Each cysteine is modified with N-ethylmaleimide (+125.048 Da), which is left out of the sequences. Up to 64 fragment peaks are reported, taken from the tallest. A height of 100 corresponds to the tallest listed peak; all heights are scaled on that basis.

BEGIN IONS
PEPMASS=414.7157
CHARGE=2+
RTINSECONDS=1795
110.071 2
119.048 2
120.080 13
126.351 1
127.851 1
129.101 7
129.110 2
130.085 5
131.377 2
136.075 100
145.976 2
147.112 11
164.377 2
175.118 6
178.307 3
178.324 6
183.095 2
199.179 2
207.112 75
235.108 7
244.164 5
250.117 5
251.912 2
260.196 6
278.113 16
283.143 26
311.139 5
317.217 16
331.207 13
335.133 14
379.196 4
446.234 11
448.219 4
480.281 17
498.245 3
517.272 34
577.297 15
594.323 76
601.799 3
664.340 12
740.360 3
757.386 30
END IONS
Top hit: AYNYGLK
Conf.: 0.99
Precursor mass error: -1.1 ppm | Intensity explained: 72% | Backbone bonds with an ion: 6 of 6 | Precursor neutral mass: 827.417 Da | Residues the ladder does not order: none
Marked peaks: 129.101 -> y1-H2O, 130.085 -> y1-NH3, 136.075 -> imm Y, 147.112 -> y1, 207.112 -> a2, 235.108 -> b2, 250.117 -> int(YN-CO), 260.196 -> y2, 278.113 -> int(YN), 317.217 -> y3, 335.133 -> int(NYG), 379.196 -> y6^2, 448.219 -> int(NYGL), 480.281 -> y4, 577.297 -> y5-NH3, 594.323 -> y5, 740.360 -> y6-NH3, 757.386 -> y6

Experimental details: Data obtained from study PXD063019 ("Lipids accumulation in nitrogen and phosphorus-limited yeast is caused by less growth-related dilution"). Species in the dataset: Yarrowia lipolytica and Rhodotorula toruloides. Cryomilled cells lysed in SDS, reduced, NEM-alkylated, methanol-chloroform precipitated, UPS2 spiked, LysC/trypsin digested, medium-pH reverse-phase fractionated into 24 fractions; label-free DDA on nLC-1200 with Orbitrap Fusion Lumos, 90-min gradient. Experimental condition: strain: IFO0880; material: cells; method: label-free data-dependent acquisition, Orbitrap Fusion Lumos. The peptides result from digestion with trypsin. MS/MS fragmentation: HCD.